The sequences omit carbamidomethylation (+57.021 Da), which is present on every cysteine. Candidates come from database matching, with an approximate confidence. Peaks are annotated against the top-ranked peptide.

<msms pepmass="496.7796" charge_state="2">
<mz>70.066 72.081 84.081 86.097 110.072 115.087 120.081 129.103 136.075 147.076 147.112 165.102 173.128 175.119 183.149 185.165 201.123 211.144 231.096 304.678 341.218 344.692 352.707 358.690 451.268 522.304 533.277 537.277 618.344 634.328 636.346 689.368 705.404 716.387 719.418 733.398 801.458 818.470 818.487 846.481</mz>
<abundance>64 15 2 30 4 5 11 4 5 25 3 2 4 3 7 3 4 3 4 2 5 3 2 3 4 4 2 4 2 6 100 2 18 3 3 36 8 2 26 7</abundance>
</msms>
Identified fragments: 636.35 b6, 70.07 imm. P, 733.40 b7, 86.10 imm. L/I, 818.49 a8, 147.08 y2, 705.40 a7, 72.08 imm. V, 183.15 internal PL-CO, 846.48 b8, 201.12 b2, 110.07 imm. H, 522.30 b5, 173.13 a2, 451.27 b4, 211.14 internal PL, 358.69 b7-NH3++
Call: VTIHANPLAG - 99%
Modified residues: none
Elemental formula: C44H73N13O13
Monoisotopic mass: 991.5451 Da
Share of listed intensity explained: 80%
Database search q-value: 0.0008
Order not shown by the fragments: V1-T2, I3-H4, A9-G10

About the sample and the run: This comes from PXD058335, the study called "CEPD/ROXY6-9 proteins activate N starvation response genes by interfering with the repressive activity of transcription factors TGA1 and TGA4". Sample from Arabidopsis thaliana. Conditions of this sample: strain: Col-0; material: root; treatment: biotin 150 µM, 1 h; extract: streptavidin pull-down of biotinylated proteins. The digestion used trypsin. Source instrument: Q Exactive HF. Fragments with a clear isotope pattern were recalculated as singly charged ions.